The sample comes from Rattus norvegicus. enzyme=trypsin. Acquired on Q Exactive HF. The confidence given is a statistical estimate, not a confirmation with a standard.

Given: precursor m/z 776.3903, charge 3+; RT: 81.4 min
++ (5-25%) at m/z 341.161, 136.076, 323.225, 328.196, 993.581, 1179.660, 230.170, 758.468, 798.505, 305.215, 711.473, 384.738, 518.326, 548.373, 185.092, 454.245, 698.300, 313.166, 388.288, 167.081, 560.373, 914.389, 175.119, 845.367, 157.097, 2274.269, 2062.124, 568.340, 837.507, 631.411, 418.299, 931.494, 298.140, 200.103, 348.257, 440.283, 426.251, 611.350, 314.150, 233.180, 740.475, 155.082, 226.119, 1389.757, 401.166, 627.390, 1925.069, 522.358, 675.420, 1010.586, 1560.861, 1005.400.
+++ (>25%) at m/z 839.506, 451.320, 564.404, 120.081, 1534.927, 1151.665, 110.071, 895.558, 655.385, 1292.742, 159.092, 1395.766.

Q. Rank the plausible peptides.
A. SPSEPAEFC[Carbamidomethyl]AQLDPSFIK[TMTpro], 0.99

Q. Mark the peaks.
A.
ion	m/z
F immonium	120.081
a2	157.097
b2-H2O	167.081
b2	185.092
int(EPA)	298.140
tag ion	305.215
b4	401.166
y1	451.320
y2	564.404
b7	698.300
y3	711.473
y4	798.505
b8	845.367
y5	895.558
b9	1005.400
y6	1010.586

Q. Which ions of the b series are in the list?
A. b2, b4, b7, b8 and b9.

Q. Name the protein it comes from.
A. 3-mercaptopyruvate sulfurtransferase (Mpst, P97532), residues 147 to 164.

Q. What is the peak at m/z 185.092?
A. m/z 185.092 is due to b2, that is, the first 2 residues (SP), charge 1+.

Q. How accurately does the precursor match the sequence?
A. By calculation the m/z is 776.3898, which means an error of +0.6 ppm.